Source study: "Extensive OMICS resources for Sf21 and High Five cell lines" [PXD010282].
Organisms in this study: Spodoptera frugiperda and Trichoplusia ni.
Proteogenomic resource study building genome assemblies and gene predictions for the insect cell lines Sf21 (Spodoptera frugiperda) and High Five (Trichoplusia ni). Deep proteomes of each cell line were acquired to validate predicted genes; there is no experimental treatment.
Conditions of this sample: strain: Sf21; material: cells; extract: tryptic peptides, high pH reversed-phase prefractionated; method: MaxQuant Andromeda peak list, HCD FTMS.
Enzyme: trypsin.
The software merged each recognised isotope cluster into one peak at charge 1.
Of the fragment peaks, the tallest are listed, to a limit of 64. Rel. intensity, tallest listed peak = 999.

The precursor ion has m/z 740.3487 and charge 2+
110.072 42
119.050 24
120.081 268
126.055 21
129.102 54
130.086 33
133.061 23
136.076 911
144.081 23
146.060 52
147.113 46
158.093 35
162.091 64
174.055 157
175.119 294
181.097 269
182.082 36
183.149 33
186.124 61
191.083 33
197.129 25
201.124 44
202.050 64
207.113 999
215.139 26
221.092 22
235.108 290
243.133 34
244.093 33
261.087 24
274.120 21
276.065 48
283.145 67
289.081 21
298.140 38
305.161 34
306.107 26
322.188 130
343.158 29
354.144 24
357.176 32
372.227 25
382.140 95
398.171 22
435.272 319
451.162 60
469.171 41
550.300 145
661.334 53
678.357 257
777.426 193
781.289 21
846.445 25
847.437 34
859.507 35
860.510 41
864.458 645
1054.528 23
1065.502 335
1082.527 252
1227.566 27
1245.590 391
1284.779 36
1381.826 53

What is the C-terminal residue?
Arginine (R).

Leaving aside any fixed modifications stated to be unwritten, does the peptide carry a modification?
Yes; dioxidation on W4.

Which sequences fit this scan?
SFYW(+31.99)SVQDLFR
Chance of being right: 0.90

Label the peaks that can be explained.
175.12 [y1], 322.19 [y2], 435.27 [y3], 550.30 [y4], 678.36 [y5], 777.43 [y6], 864.46 [y7], 1082.53 [y8], 1245.59 [y9], 235.11 [b2], 398.17 [b3], 158.09 [y1-17], 305.16 [y2-17], 661.33 [y5-17], 846.45 [y7-18], 847.44 [y7-17], 1065.50 [y8-17], 207.11 [a2], 244.09 [int QD], 306.11 [int W(+31.99)S], 354.14 [int YW(+31.99)-28], 357.18 [int QDL], 382.14 [int YW(+31.99)], 451.16 [int YW(+31.99)S-18], 469.17 [int YW(+31.99)S], 120.08 [F immonium], 136.08 [Y immonium]

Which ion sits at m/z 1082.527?
m/z 1082.527 = y8; the last 8 residues (WSVQDLFR), charge 1+.

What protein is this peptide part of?
Cryptochrome-1 (LOC118264807, A0A9R0E921, Spodoptera frugiperda), residues 271 to 281 (not unique: other genes encoding it, 2).

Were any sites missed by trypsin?
It has none.